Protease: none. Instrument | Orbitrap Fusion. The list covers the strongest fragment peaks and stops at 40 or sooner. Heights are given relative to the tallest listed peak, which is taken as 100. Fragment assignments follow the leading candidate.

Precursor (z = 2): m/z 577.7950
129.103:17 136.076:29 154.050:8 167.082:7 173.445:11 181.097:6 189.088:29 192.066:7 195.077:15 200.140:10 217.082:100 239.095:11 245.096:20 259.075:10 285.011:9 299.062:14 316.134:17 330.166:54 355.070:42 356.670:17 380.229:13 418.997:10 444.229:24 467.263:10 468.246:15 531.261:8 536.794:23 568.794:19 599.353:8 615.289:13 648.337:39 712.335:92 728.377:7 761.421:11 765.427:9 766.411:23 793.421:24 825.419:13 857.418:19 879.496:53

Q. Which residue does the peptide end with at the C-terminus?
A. Y (tyrosine).

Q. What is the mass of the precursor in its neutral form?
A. That works out to 1153.575 Da: (m/z − 1.00728) × 2.

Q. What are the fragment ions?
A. immonium Y = 136.076, a2+ = 189.088, internal AK = 200.140, b2+ = 217.082, internal PM[Oxidation] = 245.096, internal PM[Oxidation]A = 316.134, b3+ = 330.166, y6++ = 356.670, internal PM[Oxidation]AK = 444.229, y4+ = 468.246, internal PM[Oxidation]AKS = 531.261, y6-CH4SO+ = 648.337, y6+ = 712.335, y7-CH4SO+ = 761.421, y7+ = 825.419

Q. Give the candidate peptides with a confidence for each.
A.
1. SELLPM[Oxidation]AKSY, very strong

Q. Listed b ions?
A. b2 and b3.

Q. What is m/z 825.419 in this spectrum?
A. Ion: y7+. m/z: 825.419. Corresponds to the last 7 residues (LPMAKSY), charge 1+.

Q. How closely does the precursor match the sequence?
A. m/z calculated: 577.7917. Resulting error: +5.7 ppm.

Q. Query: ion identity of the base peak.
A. The peak at m/z 217.082 is the ion b2+, which here means the first 2 residues (SE), charge 1+.